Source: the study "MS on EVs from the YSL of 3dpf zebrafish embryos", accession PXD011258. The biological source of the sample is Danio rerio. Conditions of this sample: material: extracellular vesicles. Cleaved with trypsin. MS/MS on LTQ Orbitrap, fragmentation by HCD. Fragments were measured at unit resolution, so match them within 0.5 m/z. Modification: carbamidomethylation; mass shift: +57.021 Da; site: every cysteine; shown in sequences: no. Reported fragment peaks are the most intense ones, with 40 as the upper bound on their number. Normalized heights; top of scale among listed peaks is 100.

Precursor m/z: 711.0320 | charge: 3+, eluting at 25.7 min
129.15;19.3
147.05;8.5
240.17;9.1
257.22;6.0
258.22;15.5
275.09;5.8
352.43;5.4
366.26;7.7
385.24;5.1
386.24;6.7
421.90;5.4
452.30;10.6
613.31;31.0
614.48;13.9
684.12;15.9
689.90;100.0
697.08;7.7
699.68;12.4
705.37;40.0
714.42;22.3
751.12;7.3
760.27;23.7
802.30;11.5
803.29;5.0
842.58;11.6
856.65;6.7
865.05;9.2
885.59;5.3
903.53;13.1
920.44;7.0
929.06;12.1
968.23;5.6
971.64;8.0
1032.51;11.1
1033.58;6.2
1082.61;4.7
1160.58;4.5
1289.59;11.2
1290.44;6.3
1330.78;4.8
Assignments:
- 147.05: y1
- 275.09: y2
- 613.31: y5
- 714.42: y6
- 842.58: y7
- 421.90: y7++
- 971.64: y8
- 366.26: b6++
- 802.30: b7
- 903.53: b8
- 452.30: b8++
- 1032.51: b9
- 1160.58: b10
- 1289.59: b11
- 760.27: b13++
- 929.06: b16++
- 129.15: y1-H2O
- 258.22: y2-NH3
- 386.24: y3-NH3
- 1082.61: y9-NH3
- 885.59: b8-H2O
- 751.12: b13-H2O++
- 865.05: b15++ or y15-H2O++
- 705.37: precursor-H2O+++
- 614.48: y5 iso1
- 803.29: b7 iso1
- 1033.58: b9 iso1
- 1290.44: b11 iso1
What it could be:
  IRDQM[Oxidation]AATEQEKTPLQQK (confident)
PTMs: oxidation on M5
Chemical formula: C88H151N27O32S
Monoisotopic mass: 2130.0739 Da
Share of listed intensity explained: 65%
Backbone bonds with an ion: 10 of 17
Precursor neutral mass: 2130.074 Da
Stretches of unproven order: I1-A6, P14-Q16